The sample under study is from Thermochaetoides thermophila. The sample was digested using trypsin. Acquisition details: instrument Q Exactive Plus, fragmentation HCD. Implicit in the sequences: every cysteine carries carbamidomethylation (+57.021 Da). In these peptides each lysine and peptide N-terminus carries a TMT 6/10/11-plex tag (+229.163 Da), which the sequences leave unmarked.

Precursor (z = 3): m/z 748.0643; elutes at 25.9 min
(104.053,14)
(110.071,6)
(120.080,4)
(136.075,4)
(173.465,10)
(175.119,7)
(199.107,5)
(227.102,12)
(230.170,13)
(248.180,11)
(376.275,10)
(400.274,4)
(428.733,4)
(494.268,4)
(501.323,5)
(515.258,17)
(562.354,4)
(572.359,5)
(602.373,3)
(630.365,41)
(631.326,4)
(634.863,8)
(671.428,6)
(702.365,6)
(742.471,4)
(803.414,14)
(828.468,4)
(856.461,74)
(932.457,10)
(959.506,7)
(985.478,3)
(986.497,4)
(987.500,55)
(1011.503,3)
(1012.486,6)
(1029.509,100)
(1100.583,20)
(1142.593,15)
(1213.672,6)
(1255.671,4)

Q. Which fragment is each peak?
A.
- imm M, 104.053
- imm H, 110.071
- imm F, 120.080
- y1, 175.119
- int EP-CO, 199.107
- int EP, 227.102
- tag ion, 230.170
- b2, 400.274
- y4, 494.268
- b3, 501.323
- y9++, 515.258
- a4, 602.373
- b4, 630.365
- y5, 631.326
- y6, 702.365
- y7, 803.414
- a6, 828.468
- b6, 856.461
- y8, 932.457
- a7, 959.506
- b7, 987.500
- y9-H2O, 1011.503
- y9-NH3, 1012.486
- y9, 1029.509
- b8, 1100.583
- y10, 1142.593
- b9, 1213.672
- y11, 1255.671

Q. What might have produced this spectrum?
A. GITEPEMILPETAHTAFR
P(correct): 99%

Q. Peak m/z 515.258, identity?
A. m/z 515.258 is identified as y9++, representing the last 9 residues (PETAHTAFR), charge 2+.